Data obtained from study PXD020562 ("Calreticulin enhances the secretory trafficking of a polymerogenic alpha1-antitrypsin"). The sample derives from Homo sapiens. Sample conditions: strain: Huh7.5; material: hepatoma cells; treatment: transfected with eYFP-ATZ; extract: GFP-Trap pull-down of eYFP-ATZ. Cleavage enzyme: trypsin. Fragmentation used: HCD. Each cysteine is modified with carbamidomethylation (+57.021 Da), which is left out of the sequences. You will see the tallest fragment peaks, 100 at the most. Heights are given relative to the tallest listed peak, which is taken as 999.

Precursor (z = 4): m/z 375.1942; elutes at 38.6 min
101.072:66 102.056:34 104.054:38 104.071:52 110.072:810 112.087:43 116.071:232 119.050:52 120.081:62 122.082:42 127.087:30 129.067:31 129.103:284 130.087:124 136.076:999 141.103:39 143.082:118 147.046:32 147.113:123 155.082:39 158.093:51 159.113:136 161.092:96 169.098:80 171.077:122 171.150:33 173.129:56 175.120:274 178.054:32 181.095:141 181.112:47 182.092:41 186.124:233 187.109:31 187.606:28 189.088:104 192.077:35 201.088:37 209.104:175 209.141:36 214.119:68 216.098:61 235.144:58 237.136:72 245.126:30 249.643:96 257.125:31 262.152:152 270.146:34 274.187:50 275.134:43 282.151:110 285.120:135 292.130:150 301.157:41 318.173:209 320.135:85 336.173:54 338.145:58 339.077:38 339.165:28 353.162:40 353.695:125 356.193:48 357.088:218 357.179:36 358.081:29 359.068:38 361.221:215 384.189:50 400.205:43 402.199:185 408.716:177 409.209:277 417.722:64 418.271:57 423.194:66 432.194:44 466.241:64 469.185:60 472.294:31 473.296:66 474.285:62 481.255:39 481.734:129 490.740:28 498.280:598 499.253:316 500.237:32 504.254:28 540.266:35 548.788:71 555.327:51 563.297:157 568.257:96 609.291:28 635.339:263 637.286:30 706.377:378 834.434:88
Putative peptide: STNVVYQAHHVSR [99%]
Modifications: none
Mass error: -0.5 ppm
Matched intensity: 65%
Bonds covered: 10 of 12
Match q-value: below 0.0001
Protein: Bifunctional 3'-phosphoadenosine 5'-phosphosulfate synthase 2 (PAPSS2, O95340)
Species: Homo sapiens
Residues the ladder does not order: S1-T2, N3-V4
Fragment annotation:
  136.076 imm(Y)
  110.072 imm(H)
  498.280 y4
  706.377 y6
  499.253 y8(2+)
  409.209 y7-NH3(2+)
  175.120 y1
  635.339 y5
  186.124 int NV-CO
  361.221 y3
  318.173 y5(2+)
  402.199 b4
  408.716 y7-H2O(2+)
  209.104 int AH
  262.152 y2
  292.130 int YQ
  159.113 int VS-CO
  285.120 b3-H2O
  353.695 y6(2+)
  171.077 b2-H2O
  189.088 b2
  249.643 y4(2+)
  161.092 a2
  834.434 y7
  169.098 int VS-H2O
  237.136 int HV
  548.788 y9(2+)
  214.119 int NV
  101.072 imm(Q)
  417.722 y7(2+)
  216.098 int TN
  158.093 y1-NH3
  384.189 b4-H2O
  181.112 y3(2+)
  275.134 a3
  112.087 imm(R-NH3)
  481.255 y4-NH3
  209.141 int HV-CO
  187.109 int VS
  245.126 y2-NH3
  490.740 y8-NH3(2+)